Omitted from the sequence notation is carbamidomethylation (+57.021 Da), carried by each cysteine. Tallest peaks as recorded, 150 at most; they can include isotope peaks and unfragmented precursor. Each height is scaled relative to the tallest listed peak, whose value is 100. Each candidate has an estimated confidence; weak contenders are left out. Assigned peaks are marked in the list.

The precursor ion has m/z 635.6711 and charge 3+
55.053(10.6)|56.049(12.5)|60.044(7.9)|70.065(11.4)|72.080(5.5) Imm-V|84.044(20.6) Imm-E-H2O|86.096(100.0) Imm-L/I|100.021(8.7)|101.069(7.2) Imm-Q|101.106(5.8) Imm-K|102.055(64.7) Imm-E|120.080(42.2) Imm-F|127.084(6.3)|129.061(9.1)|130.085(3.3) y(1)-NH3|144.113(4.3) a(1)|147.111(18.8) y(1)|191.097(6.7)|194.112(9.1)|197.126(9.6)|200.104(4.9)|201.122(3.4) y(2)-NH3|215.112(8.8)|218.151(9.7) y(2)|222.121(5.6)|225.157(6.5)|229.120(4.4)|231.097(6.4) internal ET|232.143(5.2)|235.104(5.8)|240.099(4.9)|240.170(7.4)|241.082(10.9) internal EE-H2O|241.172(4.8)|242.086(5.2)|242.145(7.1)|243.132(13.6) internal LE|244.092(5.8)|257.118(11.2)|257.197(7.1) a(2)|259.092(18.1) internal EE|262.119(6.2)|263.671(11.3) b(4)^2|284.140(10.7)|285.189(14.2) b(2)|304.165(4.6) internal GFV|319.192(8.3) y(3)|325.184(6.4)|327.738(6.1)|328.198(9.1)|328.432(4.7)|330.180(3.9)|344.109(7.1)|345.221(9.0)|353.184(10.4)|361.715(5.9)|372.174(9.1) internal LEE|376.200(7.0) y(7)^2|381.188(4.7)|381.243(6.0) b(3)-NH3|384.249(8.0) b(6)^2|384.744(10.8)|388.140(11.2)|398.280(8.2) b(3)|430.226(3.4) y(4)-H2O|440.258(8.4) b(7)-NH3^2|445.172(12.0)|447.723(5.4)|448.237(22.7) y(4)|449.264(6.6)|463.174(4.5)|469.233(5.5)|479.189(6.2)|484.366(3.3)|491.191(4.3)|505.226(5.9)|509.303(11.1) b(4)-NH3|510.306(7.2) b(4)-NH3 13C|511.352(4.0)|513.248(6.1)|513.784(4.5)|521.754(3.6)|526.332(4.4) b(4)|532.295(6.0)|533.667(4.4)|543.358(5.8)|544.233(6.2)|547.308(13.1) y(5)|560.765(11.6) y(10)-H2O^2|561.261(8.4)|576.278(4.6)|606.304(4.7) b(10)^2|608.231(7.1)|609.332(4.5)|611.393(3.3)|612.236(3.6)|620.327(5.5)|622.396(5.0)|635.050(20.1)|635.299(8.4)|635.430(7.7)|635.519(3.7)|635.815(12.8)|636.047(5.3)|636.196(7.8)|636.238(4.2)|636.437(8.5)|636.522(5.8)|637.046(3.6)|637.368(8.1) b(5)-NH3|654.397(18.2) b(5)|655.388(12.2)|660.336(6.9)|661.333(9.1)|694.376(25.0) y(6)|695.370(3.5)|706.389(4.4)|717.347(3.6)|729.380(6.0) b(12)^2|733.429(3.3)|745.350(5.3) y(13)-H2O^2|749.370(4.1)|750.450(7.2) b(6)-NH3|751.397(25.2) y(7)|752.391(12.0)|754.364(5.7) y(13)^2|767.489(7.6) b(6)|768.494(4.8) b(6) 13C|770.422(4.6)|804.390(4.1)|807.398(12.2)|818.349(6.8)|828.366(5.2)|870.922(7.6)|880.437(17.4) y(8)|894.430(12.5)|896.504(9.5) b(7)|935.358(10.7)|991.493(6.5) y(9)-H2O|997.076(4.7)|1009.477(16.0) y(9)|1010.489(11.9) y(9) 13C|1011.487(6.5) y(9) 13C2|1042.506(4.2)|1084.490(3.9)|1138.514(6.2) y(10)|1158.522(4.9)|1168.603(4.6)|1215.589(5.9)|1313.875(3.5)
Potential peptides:
- K[Carbamyl]LLQQLEEEGFVETAK, probability 0.60
- [Carbamyl]-KLLQQLEEEGFVETAK, probability 0.30
The peaks do not settle the modification site.
From protein: Small ribosomal subunit protein eS19 (rps19R, I3R5X7) | Position in protein: 102-117 | Taxon: Haloferax mediterranei

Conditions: The material is from Haloferax mediterranei ATCC 33500. Membrane pellet solubilised with Triton X-100, enriched by DEAE-Sepharose then Q-Sepharose; TCA precipitation, reduction, alkylation, trypsin in-solution digestion, C18 desalting; Agilent 1290 LC with AdvanceBio peptide mapping column, 6550 QTOF, positive ESI, Auto MS/MS top 20. Recorded for this sample: strain: R-4 (ATCC 33500); material: membrane fraction (detergent micelles); genotype: wild type; treatment: anaerobic with 50 mM nitrate (denitrifying); time: 6 days anaerobic incubation; medium: 20% salt water with 0.5% yeast extract; extract: Triton X-100 solubilised membrane proteins; method: reversed-phase peptide LC, positive ESI QTOF, Auto MS/MS. Proteolysis was carried out with trypsin. Fragmentation method: CID.